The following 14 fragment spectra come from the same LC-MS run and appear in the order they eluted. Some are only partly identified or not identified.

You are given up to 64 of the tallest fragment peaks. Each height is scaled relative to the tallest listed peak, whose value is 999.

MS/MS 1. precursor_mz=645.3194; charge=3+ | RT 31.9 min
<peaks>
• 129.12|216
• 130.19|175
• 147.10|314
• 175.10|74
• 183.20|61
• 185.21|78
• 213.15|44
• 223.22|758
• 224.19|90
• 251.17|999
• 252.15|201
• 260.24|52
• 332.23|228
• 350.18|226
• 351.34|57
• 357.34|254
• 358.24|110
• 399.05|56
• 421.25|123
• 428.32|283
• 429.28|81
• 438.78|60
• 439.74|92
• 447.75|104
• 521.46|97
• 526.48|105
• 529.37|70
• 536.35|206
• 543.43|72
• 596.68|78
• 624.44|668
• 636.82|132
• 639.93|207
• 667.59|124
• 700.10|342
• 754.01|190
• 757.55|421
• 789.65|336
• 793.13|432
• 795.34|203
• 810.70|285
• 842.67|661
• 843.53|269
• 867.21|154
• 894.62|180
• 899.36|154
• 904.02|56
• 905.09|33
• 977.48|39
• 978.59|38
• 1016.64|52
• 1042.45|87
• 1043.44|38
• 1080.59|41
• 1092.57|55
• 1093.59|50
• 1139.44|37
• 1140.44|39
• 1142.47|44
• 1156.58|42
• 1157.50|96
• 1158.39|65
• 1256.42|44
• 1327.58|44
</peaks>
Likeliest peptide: HLVAN(+0.98)NKDM(+15.99)VHDDAPLK (0.95)
Modifications: deamidation on N5 and oxidation on M9 | Theoretical neutral mass: 1932.9364 Da | Error: +0.0 ppm | Backbone bonds with an ion: 13 of 16
Peak annotations: b2 251.17, a2 223.22, y15(2+) 842.67, y14(2+) 793.13, y13(2+) 757.55, y12(2+) 700.10, b14(2+) 789.65, y1 147.10, y4 428.32, y3 357.34, b3-H2O 332.23, b3 350.18, y1-H2O 129.12, b5 536.35, y7 795.34, b13(2+) 754.01, b16(2+) or y8 894.62, y16(2+) 899.36, b4 421.25, y9(2+) 521.46, y4 M+1 429.28, y5 543.43, b3 M+1 351.34, y2 260.24, y10 1156.58

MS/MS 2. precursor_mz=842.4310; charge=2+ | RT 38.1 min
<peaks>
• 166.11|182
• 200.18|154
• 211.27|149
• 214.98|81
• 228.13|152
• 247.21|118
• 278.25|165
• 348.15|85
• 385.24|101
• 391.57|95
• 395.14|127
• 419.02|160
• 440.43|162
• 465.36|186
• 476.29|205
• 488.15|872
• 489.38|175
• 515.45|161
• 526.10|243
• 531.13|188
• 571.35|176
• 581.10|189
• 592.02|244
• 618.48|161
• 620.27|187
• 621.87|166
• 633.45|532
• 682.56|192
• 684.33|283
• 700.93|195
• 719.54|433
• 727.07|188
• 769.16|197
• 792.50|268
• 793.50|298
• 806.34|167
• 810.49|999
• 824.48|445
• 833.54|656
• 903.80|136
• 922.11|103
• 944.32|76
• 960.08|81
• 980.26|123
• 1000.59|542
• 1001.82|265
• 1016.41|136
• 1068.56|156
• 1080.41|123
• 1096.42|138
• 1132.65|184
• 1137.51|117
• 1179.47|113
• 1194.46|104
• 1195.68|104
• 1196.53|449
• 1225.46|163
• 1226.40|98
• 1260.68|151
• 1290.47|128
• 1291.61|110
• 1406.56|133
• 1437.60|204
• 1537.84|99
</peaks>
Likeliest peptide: VM(+15.99)GN(+0.98)AGHPSSLKPIMK (0.98)
Modifications: oxidation on M2 and deamidation on N4 | Theoretical neutral mass: 1682.8484 Da | Error: -0.6 ppm | Backbone bonds with an ion: 9 of 15
Peak annotations: y4 488.15, prec-H2O(2+) 833.54, y9 1000.59, y12(2+) 633.45, b12 1196.53, y14(2+) 719.54, b7 684.33, y14 1437.60, y2 278.25, b4 419.02, b11 1068.56, b14 1406.56, b2 247.21, y10 1137.51, b12-NH3 1179.47, y11 1194.46, b15 1537.84

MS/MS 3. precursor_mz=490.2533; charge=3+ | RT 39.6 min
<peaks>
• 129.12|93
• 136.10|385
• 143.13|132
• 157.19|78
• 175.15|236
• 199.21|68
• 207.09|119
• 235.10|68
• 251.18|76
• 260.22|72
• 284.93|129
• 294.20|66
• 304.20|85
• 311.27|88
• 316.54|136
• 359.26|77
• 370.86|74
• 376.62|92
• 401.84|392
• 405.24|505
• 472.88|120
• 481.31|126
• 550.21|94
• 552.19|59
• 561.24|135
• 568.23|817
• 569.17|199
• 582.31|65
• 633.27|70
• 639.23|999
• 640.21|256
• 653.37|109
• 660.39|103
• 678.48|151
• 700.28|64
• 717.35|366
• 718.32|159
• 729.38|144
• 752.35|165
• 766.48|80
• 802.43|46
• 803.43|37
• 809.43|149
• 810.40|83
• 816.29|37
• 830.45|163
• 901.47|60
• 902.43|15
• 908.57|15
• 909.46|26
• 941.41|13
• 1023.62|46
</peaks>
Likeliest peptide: (+57.02)-IM(+15.99)KDVGLAYTER (0.40) or IM(+15.99)K(+57.02)DVGLAYTER (0.25) or IM(+15.99)KD(+57.02)VGLAYTER (0.05)
Peak annotations (first sequence): y5 639.23, y4 568.23, y3 405.24, imm(Y) 136.10, b6 717.35, y5 M+1 640.21, y1 175.15, y4 M+1 569.17, y6 752.35, b7 830.45, b6 M+1 718.32, y7 809.43, b4 561.24, a1 143.13, y4(2+) 284.93, b5 660.39, y4-H2O 550.21, y6(2+) 376.62, y2 304.20, y7 M+1 810.40, y1-H2O 157.19, b6(2+) 359.26, b6-NH3 700.28, b8 901.47, y9 1023.62, b8 M+1 902.43, y8 908.57

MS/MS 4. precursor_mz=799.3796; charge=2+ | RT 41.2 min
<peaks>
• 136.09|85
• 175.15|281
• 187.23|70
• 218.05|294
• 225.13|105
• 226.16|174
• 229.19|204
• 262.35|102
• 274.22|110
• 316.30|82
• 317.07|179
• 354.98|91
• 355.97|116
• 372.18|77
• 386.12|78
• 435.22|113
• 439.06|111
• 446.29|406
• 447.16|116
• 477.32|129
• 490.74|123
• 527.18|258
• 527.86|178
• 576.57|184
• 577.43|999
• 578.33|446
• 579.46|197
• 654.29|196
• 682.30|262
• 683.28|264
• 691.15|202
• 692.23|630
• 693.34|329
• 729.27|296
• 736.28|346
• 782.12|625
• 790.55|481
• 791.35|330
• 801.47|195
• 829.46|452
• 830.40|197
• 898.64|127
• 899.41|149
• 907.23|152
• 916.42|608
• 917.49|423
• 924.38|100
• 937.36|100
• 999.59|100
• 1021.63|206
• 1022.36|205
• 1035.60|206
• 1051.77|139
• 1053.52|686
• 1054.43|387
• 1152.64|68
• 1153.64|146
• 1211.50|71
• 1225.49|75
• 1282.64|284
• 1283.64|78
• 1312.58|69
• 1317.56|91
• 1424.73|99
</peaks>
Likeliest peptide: GC(+57.02)VEVHSHN(+0.98)AAFIR (0.98)
Modifications: carbamidomethylation on C2 and deamidation on N9 | Theoretical neutral mass: 1596.7467 Da | Error: -1.3 ppm | Backbone bonds with an ion: 10 of 13
Peak annotations: y5 577.43, y9 1053.52, y6 692.23, y8 916.42, prec-H2O(2+) 790.55, y7 829.46, y5 M+1 578.33, y8 M+1 917.49, b4 446.29, y9 M+1 1054.43, y6 M+1 693.34, b2 218.05, y1 175.15, b6 682.30, b5-H2O or y9(2+) 527.18, y9-H2O 1035.60, y12(2+) 691.15, y7 M+1 830.40, a6 654.29, b3 317.07, y8-NH3 899.41, b4 M+1 447.16, y3 435.22, y10 1152.64

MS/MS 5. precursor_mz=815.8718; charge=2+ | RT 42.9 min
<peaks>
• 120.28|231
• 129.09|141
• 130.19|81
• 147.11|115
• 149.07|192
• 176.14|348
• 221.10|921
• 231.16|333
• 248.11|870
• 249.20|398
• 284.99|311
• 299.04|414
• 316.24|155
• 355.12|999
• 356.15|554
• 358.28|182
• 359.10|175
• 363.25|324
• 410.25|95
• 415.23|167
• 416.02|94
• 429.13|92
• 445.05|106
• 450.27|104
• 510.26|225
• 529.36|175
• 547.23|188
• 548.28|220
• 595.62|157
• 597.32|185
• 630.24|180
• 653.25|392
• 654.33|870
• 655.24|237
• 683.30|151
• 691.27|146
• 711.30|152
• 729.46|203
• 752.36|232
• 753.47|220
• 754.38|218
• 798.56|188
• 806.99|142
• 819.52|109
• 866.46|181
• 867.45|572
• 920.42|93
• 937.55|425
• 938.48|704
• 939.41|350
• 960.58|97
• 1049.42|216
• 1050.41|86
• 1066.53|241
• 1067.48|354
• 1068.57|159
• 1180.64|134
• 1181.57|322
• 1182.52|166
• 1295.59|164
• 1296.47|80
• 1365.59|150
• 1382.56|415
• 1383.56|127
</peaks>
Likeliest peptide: FTSNNEANVGSFN(+0.98)TK (0.99)
Modifications: deamidation on N13 | Theoretical neutral mass: 1629.7271 Da | Error: +1.2 ppm | Backbone bonds with an ion: 12 of 14
Peak annotations: a2 221.10, y6 654.33, y2 248.11, y9 938.48, y8 867.45, y13 1382.56, y10 1067.48, y9 M+1 939.41, b2-H2O 231.16, y3 363.25, y11 1181.57, y6 M+1 655.24, y4 510.26, b5-NH3 547.23, y5 597.32, y11 M+1 1182.52, y12 1295.59, y10 M+1 1068.57, b13-H2O or y13-NH3 1365.59, prec-H2O(2+) 806.99, y1-H2O 129.09, y1 147.11, b4 450.27, y12 M+1 1296.47

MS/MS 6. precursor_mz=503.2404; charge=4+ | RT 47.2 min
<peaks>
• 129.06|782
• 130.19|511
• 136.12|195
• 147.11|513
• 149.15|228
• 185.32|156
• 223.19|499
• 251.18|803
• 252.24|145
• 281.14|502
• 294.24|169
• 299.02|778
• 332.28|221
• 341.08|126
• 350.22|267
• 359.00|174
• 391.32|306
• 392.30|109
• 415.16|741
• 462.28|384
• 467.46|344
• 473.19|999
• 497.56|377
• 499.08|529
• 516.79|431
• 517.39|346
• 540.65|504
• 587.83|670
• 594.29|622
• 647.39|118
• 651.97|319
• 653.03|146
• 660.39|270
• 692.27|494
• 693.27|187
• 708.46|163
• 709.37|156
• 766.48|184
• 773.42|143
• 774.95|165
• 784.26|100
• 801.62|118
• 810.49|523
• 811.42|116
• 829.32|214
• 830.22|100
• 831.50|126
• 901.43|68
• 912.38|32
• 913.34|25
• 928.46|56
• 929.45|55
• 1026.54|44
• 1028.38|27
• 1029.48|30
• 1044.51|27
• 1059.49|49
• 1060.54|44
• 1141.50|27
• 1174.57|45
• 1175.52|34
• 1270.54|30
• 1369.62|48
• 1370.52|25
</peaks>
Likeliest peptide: HLVEN(+0.98)NKDMVHDDAPFK (0.70) or HLVENN(+0.98)KDMVHDDAPFK (0.30)
Peak annotations (first sequence): y12(3+) 473.19, b2 251.18, y1-H2O 129.06, y7(2+) 415.16, y10(2+) 587.83, b5 594.29, prec-H2O(4+) 499.08, b14(2+) 810.49, y1 147.11, b14(3+) 540.65, a2 223.19, y6 692.27, y4 462.28, y11(2+) 651.97, y3 391.32, b3 350.22, b3-H2O 332.28, y7 829.32, y6 M+1 693.27, y13(2+) 766.48, y2 294.24, b13(2+) 774.95, b12-H2O(2+) or b6 708.46, b14-H2O(2+) 801.62, y3 M+1 392.30, y7 M+1 830.22, y8 928.46, y9 1059.49, y10 1174.57, y10 M+1 1175.52

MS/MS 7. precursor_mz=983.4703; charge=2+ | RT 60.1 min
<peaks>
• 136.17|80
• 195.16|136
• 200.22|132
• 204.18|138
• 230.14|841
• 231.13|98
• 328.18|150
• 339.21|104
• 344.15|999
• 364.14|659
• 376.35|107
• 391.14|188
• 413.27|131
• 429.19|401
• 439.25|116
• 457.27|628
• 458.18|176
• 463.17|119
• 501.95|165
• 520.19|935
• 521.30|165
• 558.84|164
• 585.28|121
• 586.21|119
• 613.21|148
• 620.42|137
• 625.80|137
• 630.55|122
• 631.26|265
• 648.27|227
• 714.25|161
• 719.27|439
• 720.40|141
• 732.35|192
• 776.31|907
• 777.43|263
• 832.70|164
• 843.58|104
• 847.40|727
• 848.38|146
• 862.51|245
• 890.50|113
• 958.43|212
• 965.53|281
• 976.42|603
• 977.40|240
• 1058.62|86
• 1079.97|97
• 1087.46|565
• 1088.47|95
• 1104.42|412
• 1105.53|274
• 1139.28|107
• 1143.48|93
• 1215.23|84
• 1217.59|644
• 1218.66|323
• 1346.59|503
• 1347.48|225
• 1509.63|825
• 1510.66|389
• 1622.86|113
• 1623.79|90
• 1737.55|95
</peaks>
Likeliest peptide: no peptide assigned

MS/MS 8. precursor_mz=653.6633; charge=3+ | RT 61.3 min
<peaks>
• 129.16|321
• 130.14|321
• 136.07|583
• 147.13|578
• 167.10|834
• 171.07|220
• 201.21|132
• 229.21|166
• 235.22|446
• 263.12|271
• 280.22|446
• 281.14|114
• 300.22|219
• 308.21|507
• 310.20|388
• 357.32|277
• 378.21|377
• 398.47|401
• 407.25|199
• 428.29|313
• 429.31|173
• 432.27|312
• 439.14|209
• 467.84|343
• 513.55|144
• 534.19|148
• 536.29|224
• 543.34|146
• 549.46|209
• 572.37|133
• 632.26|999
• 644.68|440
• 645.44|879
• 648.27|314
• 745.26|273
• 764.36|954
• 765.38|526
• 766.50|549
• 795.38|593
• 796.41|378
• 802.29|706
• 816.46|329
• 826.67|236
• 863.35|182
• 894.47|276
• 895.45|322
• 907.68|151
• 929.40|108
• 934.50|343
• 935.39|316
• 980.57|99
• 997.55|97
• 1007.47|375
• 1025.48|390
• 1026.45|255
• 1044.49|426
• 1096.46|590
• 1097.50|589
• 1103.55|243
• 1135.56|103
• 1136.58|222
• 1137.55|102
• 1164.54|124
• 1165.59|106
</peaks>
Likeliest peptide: H(+57.02)LVENNVAMVHDDAPLK (0.50) or (+57.02)-HLVENNVAMVHDDAPLK (0.20)
Peak annotations (first sequence): b5-H2O 632.26, b6 764.36, a1 167.10, b14(2+) 802.29, y7 795.38, y10 1096.46, y1 147.13, b13(2+) 766.50, b6 M+1 765.38, b2 308.21, a2 280.22, y9 1025.48, y7 M+1 796.41, b8(2+) 467.84, b8 934.50, y1-H2O 129.16, y4 428.29, b7(2+) 432.27, y3 357.32, y8 894.47, y9 M+1 1026.45, y15(2+) 826.67, b4 536.29, b3 407.25, b7 863.35, y5 543.34, y9(2+) 513.55, b10 1164.54, b10 M+1 1165.59

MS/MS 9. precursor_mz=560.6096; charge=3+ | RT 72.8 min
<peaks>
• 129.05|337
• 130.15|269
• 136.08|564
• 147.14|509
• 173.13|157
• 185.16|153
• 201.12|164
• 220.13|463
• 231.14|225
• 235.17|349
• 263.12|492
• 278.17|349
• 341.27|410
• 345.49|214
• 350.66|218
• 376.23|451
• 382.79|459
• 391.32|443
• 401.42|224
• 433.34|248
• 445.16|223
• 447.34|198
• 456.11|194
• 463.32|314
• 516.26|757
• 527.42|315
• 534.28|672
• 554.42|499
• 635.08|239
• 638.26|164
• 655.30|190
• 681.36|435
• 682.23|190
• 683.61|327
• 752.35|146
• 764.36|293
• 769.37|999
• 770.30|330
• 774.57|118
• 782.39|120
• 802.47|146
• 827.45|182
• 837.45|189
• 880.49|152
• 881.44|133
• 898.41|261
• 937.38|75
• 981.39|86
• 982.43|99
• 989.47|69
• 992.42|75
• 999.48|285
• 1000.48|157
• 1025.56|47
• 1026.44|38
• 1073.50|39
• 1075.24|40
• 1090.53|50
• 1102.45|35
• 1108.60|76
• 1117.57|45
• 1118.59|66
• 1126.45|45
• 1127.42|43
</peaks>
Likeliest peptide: (+26.02)-VHLSAM(+15.99)TENTYLMK (0.85)
Modifications: an acetaldehyde adduct on the N-terminus and oxidation on M6 | Theoretical neutral mass: 1678.8059 Da | Error: +0.7 ppm | Backbone bonds with an ion: 12 of 13
Peak annotations: y6 769.37, b5-H2O 516.26, b5 534.28, imm(Y) 136.08, y1 147.14, y4 554.42, b2 263.12, b7-H2O(2+) 382.79, b3 376.23, y3 391.32, b6 681.36, b6(2+) 341.27, a2 235.17, y2 278.17, y1-H2O 129.05, y6 M+1 770.30, b4 463.32, b7-H2O 764.36, y8 999.48, y7 898.41, b8-H2O(2+) 447.34, b8(2+) 456.11, y5 655.30, b6 M+1 682.23, y5-NH3 638.26, y8 M+1 1000.48, y6-NH3 752.35, b7 782.39, y8-NH3 982.43, b10-H2O 1108.60, b9 1025.56, b10 1126.45, b9 M+1 1026.44

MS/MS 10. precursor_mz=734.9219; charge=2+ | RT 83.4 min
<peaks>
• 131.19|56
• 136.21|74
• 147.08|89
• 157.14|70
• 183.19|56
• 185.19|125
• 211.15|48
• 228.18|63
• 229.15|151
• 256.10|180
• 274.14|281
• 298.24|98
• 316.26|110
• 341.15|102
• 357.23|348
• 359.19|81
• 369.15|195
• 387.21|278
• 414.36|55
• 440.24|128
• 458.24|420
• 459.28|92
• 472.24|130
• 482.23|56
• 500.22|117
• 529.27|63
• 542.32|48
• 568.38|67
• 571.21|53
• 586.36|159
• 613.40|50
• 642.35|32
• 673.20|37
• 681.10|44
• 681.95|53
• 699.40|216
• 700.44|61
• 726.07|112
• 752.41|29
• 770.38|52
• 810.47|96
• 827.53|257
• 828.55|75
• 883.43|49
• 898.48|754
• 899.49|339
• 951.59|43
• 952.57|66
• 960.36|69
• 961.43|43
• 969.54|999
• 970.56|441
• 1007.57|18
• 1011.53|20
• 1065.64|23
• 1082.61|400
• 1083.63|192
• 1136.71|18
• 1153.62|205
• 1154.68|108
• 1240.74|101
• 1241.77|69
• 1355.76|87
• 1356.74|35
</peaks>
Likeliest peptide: LN(+0.98)SALAAQLQTPIK (0.98)
Modifications: deamidation on N2 | Theoretical neutral mass: 1467.8297 Da | Error: -0.3 ppm | Backbone bonds with an ion: 12 of 13
Peak annotations: y9 969.54, y8 898.48, y9 M+1 970.56, y4 458.24, y10 1082.61, y3 357.23, y8 M+1 899.49, b4 387.21, y7 827.53, y6 699.40, y11 1153.62, b4-H2O 369.15, y10 M+1 1083.63, y5 586.36, b2 229.15, a5 472.24, y4-H2O 440.24, b5 500.22, prec-H2O(2+) 726.07, b3 316.26, y11 M+1 1154.68, y12 1240.74, b3-H2O 298.24, y7-NH3 810.47, y4 M+1 459.28, y1 147.08, y13 1355.76, a4 359.19, y7 M+1 828.55, y12 M+1 1241.77, y9-NH3 952.57, y6 M+1 700.44, b5-H2O 482.23, y7(2+) 414.36, b6 571.21, b8 770.38, b9 883.43, b2-H2O 211.15, y9-H2O 951.59, y13 M+1 1356.74, b7 642.35, b8-H2O 752.41, y10-NH3 1065.64, b10 1011.53, y11-NH3 1136.71

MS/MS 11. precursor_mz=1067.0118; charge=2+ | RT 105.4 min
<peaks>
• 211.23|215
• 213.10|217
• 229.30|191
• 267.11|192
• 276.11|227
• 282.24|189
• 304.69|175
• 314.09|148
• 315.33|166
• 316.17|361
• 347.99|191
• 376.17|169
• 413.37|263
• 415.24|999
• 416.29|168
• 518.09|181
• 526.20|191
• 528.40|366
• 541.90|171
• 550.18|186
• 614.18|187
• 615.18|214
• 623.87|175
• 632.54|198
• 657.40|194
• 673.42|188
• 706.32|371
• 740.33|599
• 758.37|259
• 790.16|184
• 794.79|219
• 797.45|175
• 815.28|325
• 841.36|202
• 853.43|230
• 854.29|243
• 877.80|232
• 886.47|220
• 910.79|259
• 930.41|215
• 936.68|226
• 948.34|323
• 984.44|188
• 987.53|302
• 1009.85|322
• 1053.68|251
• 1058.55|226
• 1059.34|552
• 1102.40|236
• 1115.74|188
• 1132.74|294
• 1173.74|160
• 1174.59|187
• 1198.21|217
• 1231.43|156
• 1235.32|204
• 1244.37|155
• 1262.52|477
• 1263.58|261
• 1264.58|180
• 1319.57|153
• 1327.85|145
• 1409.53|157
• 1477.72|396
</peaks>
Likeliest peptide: (+42.01)-VSADLETIQM(+15.99)TASLAMHEK (0.90)
Modifications: acetylation on the N-terminus and oxidation on M10 | Theoretical neutral mass: 2132.0130 Da | Error: -1.8 ppm | Backbone bonds with an ion: 12 of 18
Peak annotations: b4 415.24, b7-H2O 740.33, y11 1262.52, b5 528.40, y7 815.28, y9 987.53, y3 413.37, y11 M+1 1263.58, b7 758.37, b8-H2O 853.43, y2 276.11, y8 886.47, b2-H2O 211.23, y5 615.18, b6 657.40, y4-H2O 526.20, b2 229.30, b3-H2O 282.24, y7-H2O 797.45, b4 M+1 416.29

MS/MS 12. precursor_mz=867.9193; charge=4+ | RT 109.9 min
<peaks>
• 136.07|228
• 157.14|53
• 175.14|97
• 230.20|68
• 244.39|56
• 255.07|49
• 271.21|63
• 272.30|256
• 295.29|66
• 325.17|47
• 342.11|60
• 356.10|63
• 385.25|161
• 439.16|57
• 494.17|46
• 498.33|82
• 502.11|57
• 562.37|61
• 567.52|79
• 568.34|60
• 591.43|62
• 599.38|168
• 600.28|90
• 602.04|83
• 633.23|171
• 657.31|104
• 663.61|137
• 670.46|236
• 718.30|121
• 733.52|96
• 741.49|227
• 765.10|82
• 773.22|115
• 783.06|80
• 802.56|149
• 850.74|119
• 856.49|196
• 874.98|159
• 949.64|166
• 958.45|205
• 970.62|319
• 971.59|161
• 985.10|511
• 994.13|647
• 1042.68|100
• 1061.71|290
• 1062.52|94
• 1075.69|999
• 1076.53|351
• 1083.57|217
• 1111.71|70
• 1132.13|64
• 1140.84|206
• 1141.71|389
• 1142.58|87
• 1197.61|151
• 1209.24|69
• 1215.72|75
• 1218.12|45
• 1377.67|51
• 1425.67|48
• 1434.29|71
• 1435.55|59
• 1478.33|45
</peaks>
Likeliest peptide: not identified

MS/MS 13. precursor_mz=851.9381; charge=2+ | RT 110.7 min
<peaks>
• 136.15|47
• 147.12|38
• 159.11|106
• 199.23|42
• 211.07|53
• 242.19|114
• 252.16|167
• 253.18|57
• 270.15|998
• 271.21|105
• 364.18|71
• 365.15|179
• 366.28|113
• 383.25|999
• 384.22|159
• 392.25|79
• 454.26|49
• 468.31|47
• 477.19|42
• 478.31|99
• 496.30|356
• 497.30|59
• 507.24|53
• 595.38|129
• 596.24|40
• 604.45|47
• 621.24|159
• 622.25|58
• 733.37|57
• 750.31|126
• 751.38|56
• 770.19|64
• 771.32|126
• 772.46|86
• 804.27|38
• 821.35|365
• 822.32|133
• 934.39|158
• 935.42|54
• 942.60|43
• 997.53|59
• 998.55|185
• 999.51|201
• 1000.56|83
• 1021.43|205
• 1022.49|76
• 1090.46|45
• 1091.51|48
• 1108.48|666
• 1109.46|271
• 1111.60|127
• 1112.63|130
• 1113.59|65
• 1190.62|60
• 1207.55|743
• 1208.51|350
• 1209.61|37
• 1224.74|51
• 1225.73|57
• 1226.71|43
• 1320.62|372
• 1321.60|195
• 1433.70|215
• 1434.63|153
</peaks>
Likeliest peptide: (+42.01)-VQLIVSSIAENDNMK (0.65)
Peak annotations: b3 383.25, b2 270.15, y11 1207.55, y10 1108.48, y12 1320.62, y7 821.35, b4 496.30, y11 M+1 1208.51, y10 M+1 1109.46, y13 1433.70, y9 1021.43, y12 M+1 1321.60, b3-H2O 365.15, b2-H2O 252.16, y5 621.24, b3 M+1 384.22, y8 934.39, y13 M+1 1434.63, y7 M+1 822.32, b5 595.38, y6 750.31, a2 242.19, b4-H2O 478.31, y3 392.25, y9 M+1 1022.49, y11-NH3 1190.62, b4 M+1 497.30, y5 M+1 622.25, y6-NH3 733.37, y8 M+1 935.42, y4 507.24, y10-NH3 1091.51, y11(2+) 604.45, a4 468.31, y10-H2O 1090.46, b5 M+1 596.24, y1 147.12, y7-NH3 804.27

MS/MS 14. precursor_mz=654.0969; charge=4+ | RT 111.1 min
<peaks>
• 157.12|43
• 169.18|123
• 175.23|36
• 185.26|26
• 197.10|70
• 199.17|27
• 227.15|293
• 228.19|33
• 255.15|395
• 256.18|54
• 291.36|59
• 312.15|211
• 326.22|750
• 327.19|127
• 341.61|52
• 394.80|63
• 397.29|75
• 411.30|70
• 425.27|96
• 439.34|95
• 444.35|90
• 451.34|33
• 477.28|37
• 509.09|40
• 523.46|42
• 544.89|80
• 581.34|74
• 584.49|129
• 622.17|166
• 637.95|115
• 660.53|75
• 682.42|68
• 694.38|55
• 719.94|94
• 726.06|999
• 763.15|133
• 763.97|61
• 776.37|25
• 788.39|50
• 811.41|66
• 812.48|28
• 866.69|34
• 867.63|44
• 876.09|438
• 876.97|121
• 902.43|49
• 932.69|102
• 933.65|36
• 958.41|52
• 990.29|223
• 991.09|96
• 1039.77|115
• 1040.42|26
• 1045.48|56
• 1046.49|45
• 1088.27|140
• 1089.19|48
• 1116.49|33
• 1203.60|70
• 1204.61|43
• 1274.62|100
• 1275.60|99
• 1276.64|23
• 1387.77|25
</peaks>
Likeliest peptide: (+26.02)-VEALPVDLPEHIASASFETHAVVR (0.85)
Modifications: an acetaldehyde adduct on the N-terminus | Theoretical neutral mass: 2612.3599 Da | Error: -0.5 ppm | Backbone bonds with an ion: 18 of 23
Peak annotations: y20(3+) 726.06, b3 326.22, y16(2+) 876.09, b2 255.15, a2 227.15, y18(2+) 990.29, y17(3+) 622.17, y20(2+) 1088.27, y14(2+) 763.15, y16(3+) 584.49, y19(2+) 1039.77, y12(2+) 637.95, y17(2+) 932.69, y12 1274.62, y12 M+1 1275.60, b4 439.34, y4 444.35, y5 581.34, y11 1203.60, a4 411.30, y6 682.42, y7 811.41, y5(2+) 291.36, y9 1045.48, y13(2+) 694.38, y9 M+1 1046.49, y11 M+1 1204.61, y1-H2O 157.12, y9(2+) 523.46, y1 175.23, y10 1116.49, y7 M+1 812.48, y13 1387.77

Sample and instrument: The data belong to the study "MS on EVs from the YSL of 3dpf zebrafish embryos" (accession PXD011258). Sample origin: Danio rerio. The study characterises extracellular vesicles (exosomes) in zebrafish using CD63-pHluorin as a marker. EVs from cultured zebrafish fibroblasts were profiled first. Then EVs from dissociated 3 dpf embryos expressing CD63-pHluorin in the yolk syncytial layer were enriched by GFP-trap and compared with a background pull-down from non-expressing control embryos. Experimental condition: material: extracellular vesicles. The protein sample was treated with trypsin for digestion. The fragmentation method was HCD, and the measurements were made on LTQ Orbitrap. Fragment tolerance: 0.5 m/z.